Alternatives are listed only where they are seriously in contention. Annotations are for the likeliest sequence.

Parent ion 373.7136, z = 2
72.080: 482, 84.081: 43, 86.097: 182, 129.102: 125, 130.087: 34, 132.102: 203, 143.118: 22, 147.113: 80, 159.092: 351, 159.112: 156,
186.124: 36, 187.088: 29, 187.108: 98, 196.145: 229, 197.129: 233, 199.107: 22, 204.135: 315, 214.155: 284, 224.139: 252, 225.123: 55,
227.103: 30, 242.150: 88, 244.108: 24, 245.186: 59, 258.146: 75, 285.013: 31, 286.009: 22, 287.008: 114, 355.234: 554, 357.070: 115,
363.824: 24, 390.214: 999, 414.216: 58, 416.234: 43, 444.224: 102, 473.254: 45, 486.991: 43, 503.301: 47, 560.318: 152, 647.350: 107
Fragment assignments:
y1: 147.11
y2: 204.14
y3: 390.21
y4: 503.30
y5: 560.32
y6: 647.35
b2: 187.11
y1-H2O: 129.10
y1-NH3: 130.09
y2-H2O: 186.12
a2: 159.11
WG internal: 244.11
SGL internal: 258.15
GLWG internal: 414.22
SGLW internal: 444.22
imm V: 72.08
imm K-NH3: 84.08
imm L/I: 86.10
imm W: 159.09
Peptide candidates:
1. VSGLWGK - 99%
Monoisotopic mass: 745.4123 Da
Matched intensity: 58%
Observed mass: 745.413 Da
Peptide ends: one end was not made by the enzyme

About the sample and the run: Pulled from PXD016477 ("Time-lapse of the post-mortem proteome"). The biological material was derived from Mus musculus. Conditions of this sample: strain: CBB6F1; material: mandible (dentary); genotype: wild type; treatment: post-mortem at 21 °C; time: 24 h post-mortem. The digesting enzyme was trypsin. MS/MS acquired on Q Exactive.